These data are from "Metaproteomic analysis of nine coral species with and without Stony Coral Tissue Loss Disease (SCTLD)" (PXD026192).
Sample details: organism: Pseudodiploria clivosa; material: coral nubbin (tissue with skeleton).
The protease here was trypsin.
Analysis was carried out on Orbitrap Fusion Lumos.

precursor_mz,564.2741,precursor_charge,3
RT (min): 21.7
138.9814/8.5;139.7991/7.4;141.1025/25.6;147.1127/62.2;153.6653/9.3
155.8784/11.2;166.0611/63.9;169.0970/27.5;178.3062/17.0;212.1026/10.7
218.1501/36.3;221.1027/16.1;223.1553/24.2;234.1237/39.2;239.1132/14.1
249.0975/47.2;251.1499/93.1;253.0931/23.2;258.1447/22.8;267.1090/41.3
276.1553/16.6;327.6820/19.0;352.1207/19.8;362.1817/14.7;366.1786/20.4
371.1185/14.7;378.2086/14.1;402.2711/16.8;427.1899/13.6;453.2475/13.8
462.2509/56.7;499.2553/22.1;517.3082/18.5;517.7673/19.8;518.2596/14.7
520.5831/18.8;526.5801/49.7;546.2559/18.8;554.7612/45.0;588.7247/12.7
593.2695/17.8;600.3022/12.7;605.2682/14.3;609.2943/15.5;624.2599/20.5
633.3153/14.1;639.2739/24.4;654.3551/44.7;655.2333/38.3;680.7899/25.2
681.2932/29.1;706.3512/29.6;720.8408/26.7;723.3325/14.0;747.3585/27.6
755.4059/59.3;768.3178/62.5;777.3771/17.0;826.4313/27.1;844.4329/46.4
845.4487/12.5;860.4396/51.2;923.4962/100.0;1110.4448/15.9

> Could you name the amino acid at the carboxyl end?
Lysine, i.e. K.

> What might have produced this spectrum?
  IHDGSEEPATHN(+0.98)ALAK 99%

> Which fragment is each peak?
y1 at 147.1127, y2 at 218.1501, y4 at 402.2711, y6 at 654.3551, y6++ at 327.6820, y7 at 755.4059, y7++ at 378.2086, y8 at 826.4313, y9 at 923.4962, y9++ at 462.2509, y14++ at 720.8408, y15+++ at 526.5801, b2 at 251.1499, b3 at 366.1786, b4++ at 212.1026, b6 at 639.2739, b7 at 768.3178, b13++ at 680.7899, y9-H2O++ at 453.2475, y10-H2O++ at 517.7673, y10-NH3++ at 518.2596, a2 at 223.1553, int. PA-CO at 141.1025, int. PA at 169.0970, int. TH-H2O at 221.1027, int. TH at 239.1132, int. HD at 253.0931, int. PATHN(+0.98)A at 593.2695, b13++ M+1 at 681.2932